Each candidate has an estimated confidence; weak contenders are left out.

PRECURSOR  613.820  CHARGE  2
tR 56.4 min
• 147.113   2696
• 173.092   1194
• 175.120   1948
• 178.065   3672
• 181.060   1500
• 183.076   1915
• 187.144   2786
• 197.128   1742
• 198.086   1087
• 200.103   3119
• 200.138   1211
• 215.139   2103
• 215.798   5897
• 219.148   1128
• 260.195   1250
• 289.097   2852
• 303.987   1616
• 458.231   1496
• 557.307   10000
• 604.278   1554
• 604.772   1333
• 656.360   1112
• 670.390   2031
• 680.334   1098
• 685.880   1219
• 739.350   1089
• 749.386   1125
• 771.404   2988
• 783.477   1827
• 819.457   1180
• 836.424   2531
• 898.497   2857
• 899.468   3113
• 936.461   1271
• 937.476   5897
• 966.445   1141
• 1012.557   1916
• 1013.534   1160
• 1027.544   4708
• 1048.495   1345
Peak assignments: y1 at 175.120, b2-NH3 at 183.076, b2 at 200.103, y5 at 557.307, y6 at 670.390, b7-H2O at 749.386, y7 at 783.477, y8 at 898.497, y9 at 1027.544
Peptide: AQEDLIPAVDR
Chance of being right: 99%
Formula: C52H87N15O19 | Bonds covered: 6 of 10 | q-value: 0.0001 | Organism: Bos taurus | Residues whose order the peaks leave open: A1-Q2, P7-D10

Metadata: The sample under study is from Bos taurus. The sample: material: testes parenchyma. Digestion of the proteins employed trypsin. Which instrument and fragmentation? Q Exactive and HCD.